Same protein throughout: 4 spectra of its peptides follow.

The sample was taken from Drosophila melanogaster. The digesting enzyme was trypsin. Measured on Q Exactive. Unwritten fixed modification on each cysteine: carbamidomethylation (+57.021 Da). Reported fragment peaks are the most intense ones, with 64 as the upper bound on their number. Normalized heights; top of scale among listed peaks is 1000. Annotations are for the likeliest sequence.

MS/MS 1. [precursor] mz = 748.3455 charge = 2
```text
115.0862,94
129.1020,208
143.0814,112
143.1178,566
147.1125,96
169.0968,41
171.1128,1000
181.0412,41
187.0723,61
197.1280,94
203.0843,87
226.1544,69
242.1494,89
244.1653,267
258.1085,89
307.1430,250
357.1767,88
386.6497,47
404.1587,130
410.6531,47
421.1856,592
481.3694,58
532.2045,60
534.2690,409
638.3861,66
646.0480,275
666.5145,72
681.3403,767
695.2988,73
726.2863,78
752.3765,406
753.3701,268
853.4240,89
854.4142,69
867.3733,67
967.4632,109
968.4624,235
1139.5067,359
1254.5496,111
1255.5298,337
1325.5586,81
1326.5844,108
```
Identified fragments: 115.0862 is internal AA-28, 129.1020 is y1-18, 143.0814 is internal AA, 143.1178 is a2, 147.1125 is y1, 171.1128 is b2, 187.0723 is internal AD, 242.1494 is b3, 258.1085 is internal AAD, 307.1430 is y2, 357.1767 is b4, 404.1587 is y3-17, 421.1856 is y3, 534.2690 is y4, 681.3403 is y5, 752.3765 is y6, 853.4240 is y7, 967.4632 is y8, 1139.5067 is y10, 1254.5496 is y11
Proposed peptide: VAADGDNTAFLNCK, probability 0.99

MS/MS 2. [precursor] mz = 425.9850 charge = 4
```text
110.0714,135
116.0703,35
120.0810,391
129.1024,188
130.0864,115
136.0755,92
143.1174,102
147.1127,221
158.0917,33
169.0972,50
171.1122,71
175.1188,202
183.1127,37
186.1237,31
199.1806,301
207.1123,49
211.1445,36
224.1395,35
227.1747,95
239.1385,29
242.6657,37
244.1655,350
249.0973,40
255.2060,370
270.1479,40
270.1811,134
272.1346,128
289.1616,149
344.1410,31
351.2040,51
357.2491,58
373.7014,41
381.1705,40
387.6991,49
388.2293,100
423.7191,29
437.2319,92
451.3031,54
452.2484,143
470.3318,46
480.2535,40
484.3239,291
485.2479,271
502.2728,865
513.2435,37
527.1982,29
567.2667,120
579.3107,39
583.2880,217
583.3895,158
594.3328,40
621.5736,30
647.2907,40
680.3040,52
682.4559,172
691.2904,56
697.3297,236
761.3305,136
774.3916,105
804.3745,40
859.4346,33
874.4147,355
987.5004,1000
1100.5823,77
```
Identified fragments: 110.0714 is Imm-H, 158.0917 is y1-17, 175.1188 is y1, 199.1806 is a2, 227.1747 is b2, 272.1346 is y2-17, 289.1616 is y2, 387.6991 is b7(2+), 388.2293 is y3, 437.2319 is b8(2+), 485.2479 is y4-17, 502.2728 is y4, 774.3916 is b7, 987.5004 is b9, 1100.5823 is b10
Proposed peptide: LLGDHTHVNLVNVNR, probability 0.99
Another precursor seems to contribute: GLVVPVIR (2+, m/z 426.79): 171.1122 is b2, 270.1811 is b3, 484.3239 is y4, 583.3895 is y5, 682.4559 is y6

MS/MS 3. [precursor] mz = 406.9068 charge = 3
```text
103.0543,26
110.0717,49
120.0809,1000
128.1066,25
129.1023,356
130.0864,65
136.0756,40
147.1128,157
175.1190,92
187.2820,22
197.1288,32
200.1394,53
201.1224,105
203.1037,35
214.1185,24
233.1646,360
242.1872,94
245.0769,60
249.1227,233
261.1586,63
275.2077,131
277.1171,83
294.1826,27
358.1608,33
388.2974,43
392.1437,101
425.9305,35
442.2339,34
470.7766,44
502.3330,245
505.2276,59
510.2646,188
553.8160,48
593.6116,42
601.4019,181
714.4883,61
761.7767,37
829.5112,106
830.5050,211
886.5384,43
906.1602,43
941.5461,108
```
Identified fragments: 120.0809 is Imm-F, 129.1023 is y1-18, 130.0864 is y1-17, 147.1128 is y1, 214.1185 is internal VN, 233.1646 is a2, 242.1872 is internal LK, 245.0769 is internal ED, 249.1227 is internal FE-28, 261.1586 is b2, 275.2077 is y2, 277.1171 is internal FE, 358.1608 is internal EDI, 392.1437 is internal FED, 470.7766 is y8-18(2+), 502.3330 is y4, 505.2276 is b4, 601.4019 is y5, 714.4883 is y6, 829.5112 is y7
Proposed peptide: LFEDIVNLKK, probability 0.99

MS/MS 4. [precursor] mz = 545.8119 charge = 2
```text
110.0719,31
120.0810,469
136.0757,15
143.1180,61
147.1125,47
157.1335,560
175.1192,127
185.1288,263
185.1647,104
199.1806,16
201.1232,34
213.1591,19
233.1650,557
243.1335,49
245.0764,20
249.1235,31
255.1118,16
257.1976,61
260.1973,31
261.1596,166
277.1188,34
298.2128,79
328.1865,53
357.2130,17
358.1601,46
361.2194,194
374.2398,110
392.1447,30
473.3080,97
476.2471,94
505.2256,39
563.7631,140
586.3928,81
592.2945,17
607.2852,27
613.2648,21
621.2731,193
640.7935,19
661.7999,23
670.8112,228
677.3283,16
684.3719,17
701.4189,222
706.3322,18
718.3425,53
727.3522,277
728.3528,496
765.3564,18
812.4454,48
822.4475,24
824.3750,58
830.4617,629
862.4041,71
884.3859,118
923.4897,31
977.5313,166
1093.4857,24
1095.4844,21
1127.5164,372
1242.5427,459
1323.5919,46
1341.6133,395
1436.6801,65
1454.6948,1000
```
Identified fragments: 120.0810 is Imm-F, 147.1125 is y1, 233.1650 is a2, 260.1973 is y2, 261.1596 is b2, 328.1865 is internal DIV, 357.2130 is y3-17, 358.1601 is internal EDI, 374.2398 is y3, 392.1447 is internal FED, 473.3080 is y4, 505.2256 is b4, 586.3928 is y5, 701.4189 is y6, 812.4454 is y7-18, 830.4617 is y7, 977.5313 is y8
Proposed peptide: LFEDIVNLK, probability 0.99

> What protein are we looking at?
AT03545p (wam, Q9VCN4).

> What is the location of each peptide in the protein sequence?
VAADGDNTAFLNCK (248-261), LFEDIVNLK (346-354), LFEDIVNLKK (346-355), LLGDHTHVNLVNVNR (420-434).

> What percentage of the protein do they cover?
7%, that is 39 of 550 residues.